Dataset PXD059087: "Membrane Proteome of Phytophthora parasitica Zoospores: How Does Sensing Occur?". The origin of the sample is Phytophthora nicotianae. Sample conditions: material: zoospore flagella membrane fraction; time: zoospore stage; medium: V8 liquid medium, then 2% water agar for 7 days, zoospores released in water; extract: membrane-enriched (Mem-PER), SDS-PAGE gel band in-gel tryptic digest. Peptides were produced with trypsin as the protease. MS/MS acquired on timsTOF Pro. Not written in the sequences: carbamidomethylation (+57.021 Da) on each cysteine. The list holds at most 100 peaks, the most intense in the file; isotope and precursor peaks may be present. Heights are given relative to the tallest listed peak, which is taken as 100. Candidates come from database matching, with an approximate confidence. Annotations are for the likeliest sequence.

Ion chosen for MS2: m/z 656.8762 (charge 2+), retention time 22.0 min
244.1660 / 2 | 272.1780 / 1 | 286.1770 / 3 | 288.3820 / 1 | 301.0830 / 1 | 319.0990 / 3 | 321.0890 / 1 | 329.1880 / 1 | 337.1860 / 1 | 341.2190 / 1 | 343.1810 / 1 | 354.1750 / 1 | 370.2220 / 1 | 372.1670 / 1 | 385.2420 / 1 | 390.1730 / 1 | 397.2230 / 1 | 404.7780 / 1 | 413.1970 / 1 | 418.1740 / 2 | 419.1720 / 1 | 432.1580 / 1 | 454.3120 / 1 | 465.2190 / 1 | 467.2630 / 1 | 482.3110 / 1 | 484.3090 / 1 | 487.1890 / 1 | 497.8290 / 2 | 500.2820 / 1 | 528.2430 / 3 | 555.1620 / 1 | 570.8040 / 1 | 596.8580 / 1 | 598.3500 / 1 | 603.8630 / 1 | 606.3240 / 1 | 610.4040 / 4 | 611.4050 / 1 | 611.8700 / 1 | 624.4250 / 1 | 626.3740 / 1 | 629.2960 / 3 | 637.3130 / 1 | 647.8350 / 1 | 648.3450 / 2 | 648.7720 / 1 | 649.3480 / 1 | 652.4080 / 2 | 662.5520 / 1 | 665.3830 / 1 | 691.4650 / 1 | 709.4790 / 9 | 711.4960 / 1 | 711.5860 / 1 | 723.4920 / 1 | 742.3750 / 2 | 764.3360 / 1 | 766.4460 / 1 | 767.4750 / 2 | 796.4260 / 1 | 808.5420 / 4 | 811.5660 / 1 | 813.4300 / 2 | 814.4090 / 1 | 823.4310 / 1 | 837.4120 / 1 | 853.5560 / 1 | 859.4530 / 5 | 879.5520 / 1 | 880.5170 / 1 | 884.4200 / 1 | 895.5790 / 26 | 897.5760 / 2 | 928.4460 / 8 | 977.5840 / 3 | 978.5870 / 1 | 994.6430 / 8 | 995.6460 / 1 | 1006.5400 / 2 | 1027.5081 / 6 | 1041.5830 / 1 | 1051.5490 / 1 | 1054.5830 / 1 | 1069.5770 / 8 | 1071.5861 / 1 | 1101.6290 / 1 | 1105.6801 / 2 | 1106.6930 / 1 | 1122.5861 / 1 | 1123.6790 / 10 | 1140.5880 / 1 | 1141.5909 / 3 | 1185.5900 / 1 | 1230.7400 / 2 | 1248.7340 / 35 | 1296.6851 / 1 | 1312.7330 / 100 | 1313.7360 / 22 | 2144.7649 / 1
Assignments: 244.17 is y2 | 286.18 is internal VSV | 301.08 is b2-H2O | 319.10 is b2 | 390.17 is a3 | 404.78 is y7^2 | 418.17 is b3 | 454.31 is y4 | 487.19 is b4-H2O | 497.83 is y9^2 | 610.40 is y5 | 611.41 is y5+i | 648.35 is precursor-NH3^2 | 709.48 is y6 | 808.54 is y7 | 859.45 is b7 | 895.58 is y8 | 994.64 is y9 | 995.65 is y9+i | 1041.58 is a9 | 1051.55 is b9-H2O | 1069.58 is b9 | 1105.68 is y10-H2O | 1106.69 is y10-H2O+i | 1123.68 is y10 | 1312.73 is precursor | 1313.74 is precursor+i
Proposed peptides:
1. [Acetyl]-M[Oxidation]EVSVVRPIPK (confidence 99%)
Modified residues: acetylation on the N-terminus and oxidation on M1
Formula: C58H101N15O17S
Mass error: +12.0 ppm
Share of listed intensity explained: 66%